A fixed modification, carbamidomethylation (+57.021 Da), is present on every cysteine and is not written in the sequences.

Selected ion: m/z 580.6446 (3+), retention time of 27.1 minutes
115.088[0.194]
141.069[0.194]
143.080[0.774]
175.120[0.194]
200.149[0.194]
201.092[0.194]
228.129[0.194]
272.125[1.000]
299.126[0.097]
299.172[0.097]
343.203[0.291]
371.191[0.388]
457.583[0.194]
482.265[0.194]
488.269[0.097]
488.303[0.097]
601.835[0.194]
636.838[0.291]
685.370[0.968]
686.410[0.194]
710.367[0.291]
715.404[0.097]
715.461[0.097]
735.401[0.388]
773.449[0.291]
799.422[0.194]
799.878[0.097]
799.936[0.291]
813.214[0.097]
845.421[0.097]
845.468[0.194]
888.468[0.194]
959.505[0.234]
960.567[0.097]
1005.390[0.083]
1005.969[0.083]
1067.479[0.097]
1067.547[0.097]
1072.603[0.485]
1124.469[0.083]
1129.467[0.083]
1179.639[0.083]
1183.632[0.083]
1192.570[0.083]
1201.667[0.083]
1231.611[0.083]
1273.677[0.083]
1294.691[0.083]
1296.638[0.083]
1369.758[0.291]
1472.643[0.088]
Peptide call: AAEVPAELADLVEEKR - high, 99%
Modified residues: none; Chemical formula: C75H126N20O27; Monoisotopic mass: 1738.9101 Da; Error: +1.1 ppm; Bonds covered: 10 of 15; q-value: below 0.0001; Order not fixed by the main ion series: A6-E7, L11-V12, E13-K15
Matched peaks:
272.13 → b3
685.37 → y12(2+)
143.08 → b2
1072.60 → y9
371.19 → b4
636.84 → y11(2+)
773.45 → y6
1369.76 → y12
959.51 → y8
115.09 → a2
175.12 → y1
799.42 → y14(2+)
888.47 → y7
1179.64 → b12
1183.63 → y10-H2O

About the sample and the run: The sample: organism: Schwanniomyces etchellsii; strain: CECT 11406; material: yeast cells. Cleaved with trypsin. Acquired on TripleTOF 6600+.